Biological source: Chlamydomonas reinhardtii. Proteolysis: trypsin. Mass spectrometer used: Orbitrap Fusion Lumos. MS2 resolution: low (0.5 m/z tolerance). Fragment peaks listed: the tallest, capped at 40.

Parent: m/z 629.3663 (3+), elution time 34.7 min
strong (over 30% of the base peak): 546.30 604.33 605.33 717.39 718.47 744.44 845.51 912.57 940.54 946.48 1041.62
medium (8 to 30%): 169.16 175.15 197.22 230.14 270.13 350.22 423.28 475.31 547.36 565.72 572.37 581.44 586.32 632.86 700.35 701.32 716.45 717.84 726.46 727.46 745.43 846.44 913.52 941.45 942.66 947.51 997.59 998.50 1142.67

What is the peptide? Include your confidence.
LRYLPTPVTKIEQTAR
Assignment confidence: 99%

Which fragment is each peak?
175.15 -> y_1 +R, 475.31 -> y_4 +QTA, 604.33 -> y_5 +E, 717.39 -> y_6 +I, 845.51 -> y_7 +K, 423.28 -> y_7++, 946.48 -> y_8 +T, 1142.67 -> y_10 +PV, 270.13 -> b_2 +LR, 546.30 -> b_4 +YL, 744.44 -> b_6 +PT, 940.54 -> b_8 +PV, 1041.62 -> b_9 +T, 586.32 -> y_5-H2O, 700.35 -> y_6-NH3, 726.46 -> b_6-H2O, 632.86 -> b_11-H2O++, 716.45 -> a_6, 547.36 -> b_4 isotope, 605.33 -> y_5 isotope, 745.43 -> b_6 isotope, 846.44 -> y_7 isotope, 941.45 -> b_8 isotope, 947.51 -> y_8 isotope

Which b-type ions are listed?
b2, b4, b6, b8 and b9.

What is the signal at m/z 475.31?
m/z: 475.31 | Ion: y_4 | Description: the last 4 residues (QTAR), charge 1+